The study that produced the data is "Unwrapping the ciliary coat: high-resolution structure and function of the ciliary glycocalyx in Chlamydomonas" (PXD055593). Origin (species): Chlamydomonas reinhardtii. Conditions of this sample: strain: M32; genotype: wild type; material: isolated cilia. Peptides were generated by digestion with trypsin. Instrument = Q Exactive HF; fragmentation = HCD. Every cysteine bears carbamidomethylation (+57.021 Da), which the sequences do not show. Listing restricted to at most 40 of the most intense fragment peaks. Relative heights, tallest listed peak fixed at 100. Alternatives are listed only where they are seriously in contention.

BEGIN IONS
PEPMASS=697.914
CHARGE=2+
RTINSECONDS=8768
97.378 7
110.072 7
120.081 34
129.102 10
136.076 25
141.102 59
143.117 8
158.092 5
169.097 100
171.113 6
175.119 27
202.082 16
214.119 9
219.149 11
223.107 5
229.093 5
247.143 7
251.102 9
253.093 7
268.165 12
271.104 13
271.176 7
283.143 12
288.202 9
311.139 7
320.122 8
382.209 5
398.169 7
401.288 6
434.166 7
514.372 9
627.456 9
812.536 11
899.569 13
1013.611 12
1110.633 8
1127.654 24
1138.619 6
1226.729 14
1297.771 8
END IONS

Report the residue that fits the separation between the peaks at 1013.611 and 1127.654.
Gap 114.043: asparagine (N), residue mass 114.043.

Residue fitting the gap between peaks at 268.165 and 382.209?
The gap amounts to 114.044; the matching residue is asparagine (N) at residue mass 114.043.

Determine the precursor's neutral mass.
(m/z − 1.00728) × 2 = 1393.813 Da.

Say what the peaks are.
- 175.119: y1 +R
- 288.202: y2 +L
- 401.288: y3 +L
- 514.372: y4 +L
- 627.456: y5 +L
- 812.536: y7 +NA
- 899.569: y8 +S
- 1013.611: y9 +N
- 1127.654: y10 +N
- 1226.729: y11 +V
- 1297.771: y12 +A
- 169.097: b2 +PA
- 268.165: b3 +V
- 382.209: b4 +N
- 158.092: y1-NH3
- 271.176: y2-NH3
- 1110.633: y10-NH3
- 141.102: a2
- 143.117: internal AV-CO
- 171.113: internal AV
- 202.082: internal NS
- 214.119: internal VN
- 229.093: internal NN

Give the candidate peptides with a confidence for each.
1) PAVNNSNALLLLR (prob. 99%)

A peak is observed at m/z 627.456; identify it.
The ion at m/z 627.456 is y5, corresponding to the last 5 residues (LLLLR), charge 1+.

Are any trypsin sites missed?
Missed sites: 0.